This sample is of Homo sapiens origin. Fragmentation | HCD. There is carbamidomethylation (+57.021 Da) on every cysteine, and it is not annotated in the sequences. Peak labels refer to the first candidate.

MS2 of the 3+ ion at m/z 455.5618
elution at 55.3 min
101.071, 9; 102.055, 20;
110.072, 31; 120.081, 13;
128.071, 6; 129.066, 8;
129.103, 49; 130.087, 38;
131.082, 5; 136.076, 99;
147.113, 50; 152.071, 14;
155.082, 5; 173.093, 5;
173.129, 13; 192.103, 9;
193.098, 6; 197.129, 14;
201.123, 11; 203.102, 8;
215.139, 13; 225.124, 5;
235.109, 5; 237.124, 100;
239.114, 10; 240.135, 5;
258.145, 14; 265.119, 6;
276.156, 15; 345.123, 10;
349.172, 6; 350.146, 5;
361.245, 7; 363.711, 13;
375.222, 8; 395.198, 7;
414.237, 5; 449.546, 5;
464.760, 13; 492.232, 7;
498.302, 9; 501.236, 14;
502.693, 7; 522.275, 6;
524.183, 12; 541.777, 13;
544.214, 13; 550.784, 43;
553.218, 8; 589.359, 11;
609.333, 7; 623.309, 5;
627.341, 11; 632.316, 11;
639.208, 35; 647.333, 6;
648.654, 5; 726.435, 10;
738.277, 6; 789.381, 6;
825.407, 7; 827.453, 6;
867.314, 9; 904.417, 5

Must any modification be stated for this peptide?
No, none to report.

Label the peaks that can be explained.
147.11 y1 +K, 276.16 y2 +E, 375.22 y3 +V, 589.36 y5 +TL, 363.71 y6²⁺ +H, 414.24 y7²⁺ +T, 464.76 y8²⁺ +T, 522.28 y9²⁺ +D, 550.78 y10²⁺ +G, 632.32 y11²⁺ +Y, 265.12 b2 +TY, 129.10 y1-H2O, 130.09 y1-NH3, 258.15 y2-H2O, 541.78 y10-H2O²⁺, 623.31 y11-H2O²⁺, 237.12 a2, 197.13 internal TL-H2O, 203.10 internal TT, 215.14 internal TL, 239.11 internal TH, 102.06 imm E, 110.07 imm H, 136.08 imm Y

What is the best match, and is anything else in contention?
{"TYGDTTHTLVEK": "99%"}